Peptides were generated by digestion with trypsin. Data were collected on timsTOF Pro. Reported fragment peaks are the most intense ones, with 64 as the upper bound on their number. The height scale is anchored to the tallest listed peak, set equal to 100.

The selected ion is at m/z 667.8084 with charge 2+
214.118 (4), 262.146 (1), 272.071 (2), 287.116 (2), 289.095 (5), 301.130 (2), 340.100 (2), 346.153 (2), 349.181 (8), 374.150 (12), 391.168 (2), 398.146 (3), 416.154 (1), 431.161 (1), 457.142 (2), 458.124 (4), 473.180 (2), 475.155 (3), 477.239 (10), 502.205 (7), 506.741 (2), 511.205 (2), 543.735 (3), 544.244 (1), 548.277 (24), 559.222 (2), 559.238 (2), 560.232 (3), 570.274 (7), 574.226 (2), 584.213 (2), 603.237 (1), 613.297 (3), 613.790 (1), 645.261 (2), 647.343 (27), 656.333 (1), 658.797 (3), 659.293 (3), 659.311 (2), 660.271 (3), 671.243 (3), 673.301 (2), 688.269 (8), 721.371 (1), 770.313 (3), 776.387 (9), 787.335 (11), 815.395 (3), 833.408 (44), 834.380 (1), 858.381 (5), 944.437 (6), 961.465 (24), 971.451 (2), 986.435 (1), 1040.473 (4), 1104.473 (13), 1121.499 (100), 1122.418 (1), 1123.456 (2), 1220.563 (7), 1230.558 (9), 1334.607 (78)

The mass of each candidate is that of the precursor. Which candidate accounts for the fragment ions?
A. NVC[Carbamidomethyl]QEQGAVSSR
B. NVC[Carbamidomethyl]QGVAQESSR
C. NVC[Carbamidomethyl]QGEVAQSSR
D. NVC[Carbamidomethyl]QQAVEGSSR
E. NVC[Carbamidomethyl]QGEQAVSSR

(C)
Ion matches (b and y): 10 for A, 12 for B, 18 for C, 10 for D and 14 for E.

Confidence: 0.99
Ion assignments: 214.118: b2, 262.146: y2, 289.095: internal C[Carbamidomethyl]Q, 346.153: a3, 349.181: y3, 374.150: b3, 475.155: internal C[Carbamidomethyl]QGE, 477.239: y4, 502.205: b4, 548.277: y5, 559.222: b5, 647.343: y6, 658.797: parent-18^2, 659.293: parent-17^2, 660.271: a6, 671.243: b6-17, 688.269: b6, 770.313: b7-17, 776.387: y7, 787.335: b7, 815.395: y8-18, 833.408: y8, 858.381: b8, 944.437: y9-17, 961.465: y9, 986.435: b9, 1104.473: y10-17, 1121.499: y10, 1220.563: y11, 1334.607: parent